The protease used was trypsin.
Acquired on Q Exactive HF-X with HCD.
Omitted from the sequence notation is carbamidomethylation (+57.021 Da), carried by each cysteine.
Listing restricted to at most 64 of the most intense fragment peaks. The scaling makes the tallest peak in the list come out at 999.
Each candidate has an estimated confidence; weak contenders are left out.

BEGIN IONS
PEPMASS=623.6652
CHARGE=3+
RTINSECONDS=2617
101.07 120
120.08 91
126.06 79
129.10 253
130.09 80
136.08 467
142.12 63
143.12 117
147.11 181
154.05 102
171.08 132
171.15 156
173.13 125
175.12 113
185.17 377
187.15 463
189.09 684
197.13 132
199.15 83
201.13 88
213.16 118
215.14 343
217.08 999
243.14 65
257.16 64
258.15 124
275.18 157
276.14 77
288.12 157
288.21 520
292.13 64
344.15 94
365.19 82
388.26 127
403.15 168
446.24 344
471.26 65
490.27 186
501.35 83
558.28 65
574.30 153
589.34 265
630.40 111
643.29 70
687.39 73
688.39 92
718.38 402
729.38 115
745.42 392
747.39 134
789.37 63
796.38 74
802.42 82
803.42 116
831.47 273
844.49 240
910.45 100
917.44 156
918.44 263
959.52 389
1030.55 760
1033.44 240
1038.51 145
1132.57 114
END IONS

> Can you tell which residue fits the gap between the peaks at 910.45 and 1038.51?
The step is 128.06; glutamine (Q) has residue mass 128.06 and matches it.

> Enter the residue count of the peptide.
15 residues in total.

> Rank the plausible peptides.
KFNQQTYQIEVSDIR (99%)

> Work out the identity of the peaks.
101.07	Q immonium
120.08	F immonium
136.08	Y immonium
175.12	y1
288.21	y2
365.19	b6-H2O 2+
471.26	y8-H2O 2+
490.27	y4
589.34	y5
718.38	y6
729.38	b6-H2O
747.39	b6
831.47	y7
910.45	b7
959.52	y8
1038.51	b8
Probably co-isolated: SEADVDELIQK (2+, m/z 623.82): y1 147.11, b2 217.08, y2 275.18, b3 288.12, y3 388.26, b4 403.15, y4 501.35, y5 630.40, y6 745.42, y7 844.49, y9 1030.55